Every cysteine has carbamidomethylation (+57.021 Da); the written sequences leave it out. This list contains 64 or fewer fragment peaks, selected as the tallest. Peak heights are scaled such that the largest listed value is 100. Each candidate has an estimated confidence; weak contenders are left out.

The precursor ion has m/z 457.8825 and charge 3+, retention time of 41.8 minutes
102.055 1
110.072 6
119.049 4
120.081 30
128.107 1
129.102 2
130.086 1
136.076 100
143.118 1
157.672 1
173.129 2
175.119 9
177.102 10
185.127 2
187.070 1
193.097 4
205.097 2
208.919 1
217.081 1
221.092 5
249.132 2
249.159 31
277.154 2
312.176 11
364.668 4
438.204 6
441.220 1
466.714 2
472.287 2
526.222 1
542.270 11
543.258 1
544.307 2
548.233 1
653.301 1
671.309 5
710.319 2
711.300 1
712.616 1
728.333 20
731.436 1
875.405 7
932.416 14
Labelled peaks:
175.119 → y1
312.176 → y2
441.220 → y3
542.270 → y4
671.309 → y5
728.333 → y6
364.668 → y6²⁺
875.405 → y7
438.204 → y7²⁺
932.416 → y8
466.714 → y8²⁺
277.154 → b2
653.301 → y5-H2O
710.319 → y6-H2O
711.300 → y6-NH3
249.159 → a2
177.102 → int(GF-CO)
187.070 → int(GE)
193.097 → int(YG-CO)
205.097 → int(GF)
221.092 → int(YG)
102.055 → immonium E
110.072 → immonium H
120.081 → immonium F
136.076 → immonium Y
Match: YLYGFGETEHR - 99%
Modifications: none | Chemical formula: C63H86N16O19 | Theoretical neutral mass: 1370.6255 Da | Cleavages seen: 9 of 10 | Source protein: Maltase-glucoamylase (MGAM, O43451) | Protein positions: 1130-1140 | Neutral mass: 1370.626 Da | Order taken from the database: Y1-L2

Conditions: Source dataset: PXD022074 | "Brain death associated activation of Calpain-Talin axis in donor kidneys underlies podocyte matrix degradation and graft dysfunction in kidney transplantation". Sample organism: Homo sapiens. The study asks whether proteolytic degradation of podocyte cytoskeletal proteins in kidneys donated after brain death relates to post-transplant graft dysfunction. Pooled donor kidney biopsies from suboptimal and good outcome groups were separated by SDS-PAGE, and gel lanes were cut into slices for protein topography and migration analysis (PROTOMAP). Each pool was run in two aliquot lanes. Sample conditions: run type: fraction series; material: kidney cortex biopsy, pooled; fraction: gel slice 03. Proteolysis: trypsin. Mass spectrometer: Q Exactive HF.